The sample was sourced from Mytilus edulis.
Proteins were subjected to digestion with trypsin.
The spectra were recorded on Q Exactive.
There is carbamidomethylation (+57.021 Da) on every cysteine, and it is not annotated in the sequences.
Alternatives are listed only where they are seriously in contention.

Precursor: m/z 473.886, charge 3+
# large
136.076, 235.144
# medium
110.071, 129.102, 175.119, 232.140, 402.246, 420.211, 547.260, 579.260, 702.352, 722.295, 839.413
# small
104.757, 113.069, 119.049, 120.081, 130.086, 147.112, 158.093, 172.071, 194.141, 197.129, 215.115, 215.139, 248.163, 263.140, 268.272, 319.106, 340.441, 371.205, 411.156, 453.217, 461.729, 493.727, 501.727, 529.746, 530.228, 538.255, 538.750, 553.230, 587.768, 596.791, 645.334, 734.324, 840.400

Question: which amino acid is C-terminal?
R = arginine.

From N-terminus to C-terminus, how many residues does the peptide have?
13 amino acid residues.

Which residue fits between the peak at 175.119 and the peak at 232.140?
The residue mass of glycine (G) is 57.021, which matches the gap of 57.021.

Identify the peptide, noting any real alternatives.
  YVGNM[+15.9949]HGNEAVGR | 99%

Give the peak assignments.
  110.071 immonium H
  136.076 immonium Y
  158.093 y1-NH3
  172.071 internal-GN
  175.119 y1
  215.115 y2-NH3
  232.140 y2
  235.144 a2
  263.140 b2
  319.106 internal-GNM[+15.9949]
  402.246 y4
  420.211 y8(2+)
  461.729 y9-CH4SO(2+)
  493.727 y9(2+)
  547.260 y11-CH4SO(2+)
  579.260 y11(2+)
  645.334 y6
  702.352 y7
  839.413 y8

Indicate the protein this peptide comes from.
CPM (MEDL_4211, A0A8S3PYF5), residues 89 to 101.